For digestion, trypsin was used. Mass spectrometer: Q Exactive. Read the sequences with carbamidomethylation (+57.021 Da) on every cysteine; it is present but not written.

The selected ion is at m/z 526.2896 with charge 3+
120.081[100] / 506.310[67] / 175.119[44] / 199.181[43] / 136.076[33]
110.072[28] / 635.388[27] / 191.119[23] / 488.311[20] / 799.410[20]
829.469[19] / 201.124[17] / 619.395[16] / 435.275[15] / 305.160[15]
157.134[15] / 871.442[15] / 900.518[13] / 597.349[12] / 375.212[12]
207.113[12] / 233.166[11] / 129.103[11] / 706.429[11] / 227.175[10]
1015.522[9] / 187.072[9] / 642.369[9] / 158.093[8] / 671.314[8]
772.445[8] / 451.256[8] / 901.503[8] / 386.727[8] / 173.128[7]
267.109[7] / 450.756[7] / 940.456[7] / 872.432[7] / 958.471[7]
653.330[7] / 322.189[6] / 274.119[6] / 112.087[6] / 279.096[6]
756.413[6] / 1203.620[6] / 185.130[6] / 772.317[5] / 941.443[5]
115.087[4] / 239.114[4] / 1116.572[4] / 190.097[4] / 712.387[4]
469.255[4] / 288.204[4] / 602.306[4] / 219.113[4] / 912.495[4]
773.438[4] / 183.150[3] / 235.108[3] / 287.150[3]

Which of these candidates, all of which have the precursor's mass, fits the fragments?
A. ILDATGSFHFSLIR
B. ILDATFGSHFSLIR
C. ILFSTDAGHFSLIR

C = ILFSTDAGHFSLIR. Totals of matched b and y ions: 7 for A, 7 for B and 14 for C.

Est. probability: 99%
Fragment annotation:
- 175.12: y1
- 288.20: y2
- 488.31: y4
- 635.39: y5
- 772.45: y6
- 386.73: y6++
- 829.47: y7
- 900.52: y8
- 450.76: y8++
- 1015.52: y9
- 1116.57: y10
- 1203.62: y11
- 602.31: y11++
- 227.18: b2
- 158.09: y1-NH3
- 199.18: a2
- 173.13: int SL-CO
- 187.07: int DA
- 201.12: int SL
- 207.11: int FS-CO
- 235.11: int FS
- 110.07: immonium H
- 112.09: immonium R-NH3
- 120.08: immonium F
- 451.26: y8++ M+1
Further peaks fit a co-eluting peptide: AFRLPGNDSIAIFR, 3+, precursor 526.29. Ions: b2 219.11, y2 322.19, b3 375.21, y3 435.28, y4 506.31, y5 619.40, b6 642.37, y6 706.43, b7 756.41, b8 871.44, b9 958.47